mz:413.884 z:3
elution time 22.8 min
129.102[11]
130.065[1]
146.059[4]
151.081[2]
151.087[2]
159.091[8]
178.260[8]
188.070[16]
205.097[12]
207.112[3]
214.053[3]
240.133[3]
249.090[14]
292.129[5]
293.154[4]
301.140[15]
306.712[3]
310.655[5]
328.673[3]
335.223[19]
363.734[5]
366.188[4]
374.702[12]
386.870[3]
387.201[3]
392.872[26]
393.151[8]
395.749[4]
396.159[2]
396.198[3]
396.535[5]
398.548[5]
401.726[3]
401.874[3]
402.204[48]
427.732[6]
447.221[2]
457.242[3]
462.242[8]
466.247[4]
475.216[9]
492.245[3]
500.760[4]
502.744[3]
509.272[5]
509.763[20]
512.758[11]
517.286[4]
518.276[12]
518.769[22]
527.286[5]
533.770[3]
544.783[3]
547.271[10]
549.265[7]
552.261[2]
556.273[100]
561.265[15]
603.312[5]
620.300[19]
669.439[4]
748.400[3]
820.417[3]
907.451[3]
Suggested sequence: KSFEKAKESW (prob. 0.99)
Formula: C57H86N14O17 | Monoisotopic mass: 1238.6295 Da | Explained intensity: 45% | Bonds covered: 8 of 9 | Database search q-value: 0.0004 | Order taken from the database: K7-E8
Annotation: {"159.091": "immonium W", "205.097": "y1", "292.129": "y2", "293.154": "y7^3", "310.655": "y5^2", "366.188": "y6-NH3^2", "374.702": "y6^2", "401.726": "b7-NH3^2", "466.247": "b8-NH3^2", "475.216": "b4-NH3", "492.245": "b4", "509.272": "b9-H2O^2", "509.763": "b9-NH3^2", "512.758": "y8^2", "518.276": "b9^2", "547.271": "y9-H2O^2", "549.265": "y4", "556.273": "y9^2", "603.312": "b5-NH3", "620.300": "y5", "748.400": "y6"}

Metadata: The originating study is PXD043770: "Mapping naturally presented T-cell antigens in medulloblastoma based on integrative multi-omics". Sample origin: Homo sapiens. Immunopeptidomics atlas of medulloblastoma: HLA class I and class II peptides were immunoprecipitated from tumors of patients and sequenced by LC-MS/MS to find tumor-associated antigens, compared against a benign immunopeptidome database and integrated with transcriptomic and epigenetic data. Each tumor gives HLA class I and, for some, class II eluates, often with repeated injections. The sample: material: brain tumor tissue; clinical group: medulloblastoma; extract: HLA class I immunoprecipitation (W6/32). The samples were not digested with a protease. Data were collected with CID fragmentation on Orbitrap Fusion Lumos.